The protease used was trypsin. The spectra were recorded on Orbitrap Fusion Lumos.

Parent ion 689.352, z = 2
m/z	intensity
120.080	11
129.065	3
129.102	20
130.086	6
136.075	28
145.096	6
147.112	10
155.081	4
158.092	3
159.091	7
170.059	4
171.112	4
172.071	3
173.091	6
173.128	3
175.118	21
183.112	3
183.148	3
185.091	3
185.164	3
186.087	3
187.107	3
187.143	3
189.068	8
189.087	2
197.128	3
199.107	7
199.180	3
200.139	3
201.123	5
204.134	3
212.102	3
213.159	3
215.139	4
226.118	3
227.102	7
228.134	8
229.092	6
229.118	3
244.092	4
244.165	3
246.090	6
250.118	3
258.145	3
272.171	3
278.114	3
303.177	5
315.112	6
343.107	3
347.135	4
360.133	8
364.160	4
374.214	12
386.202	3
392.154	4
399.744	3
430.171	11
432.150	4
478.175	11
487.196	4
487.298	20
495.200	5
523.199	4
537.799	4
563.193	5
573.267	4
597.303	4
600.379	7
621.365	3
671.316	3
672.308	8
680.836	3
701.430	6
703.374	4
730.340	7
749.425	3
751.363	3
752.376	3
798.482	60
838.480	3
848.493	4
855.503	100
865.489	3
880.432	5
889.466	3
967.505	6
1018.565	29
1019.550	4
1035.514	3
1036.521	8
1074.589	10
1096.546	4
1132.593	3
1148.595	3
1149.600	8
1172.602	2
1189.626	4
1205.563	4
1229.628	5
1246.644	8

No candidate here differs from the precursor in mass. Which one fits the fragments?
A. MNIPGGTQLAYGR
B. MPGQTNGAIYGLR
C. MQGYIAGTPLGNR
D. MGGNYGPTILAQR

MGGNYGPTILAQR, listed as D.

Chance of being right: 0.99
Assignments:
136.08	imm(Y)
155.08	int(GP)
158.09	y1-NH3
171.11	int(PT-CO)
172.07	int(GN)
175.12	y1
187.14	int(TI-CO)
189.07	b2
197.13	int(TI-H2O)
199.11	int(PT)
215.14	int(TI)
229.09	int(GGN)
246.09	b3
250.12	int(NY-CO)
278.11	int(NY)
303.18	y2
343.11	b4-NH3
360.13	b4
374.21	y3
392.15	int(GGNY)
399.74	y7²⁺
487.30	y4
495.20	a5
523.20	b5
563.19	b6-NH3
600.38	y5
680.84	p-NH3²⁺
701.43	y6
798.48	y7
838.48	y8-NH3
855.50	y8
1018.57	y9
1172.60	y11-NH3
1189.63	y11
1229.63	y12-NH3
1246.64	y12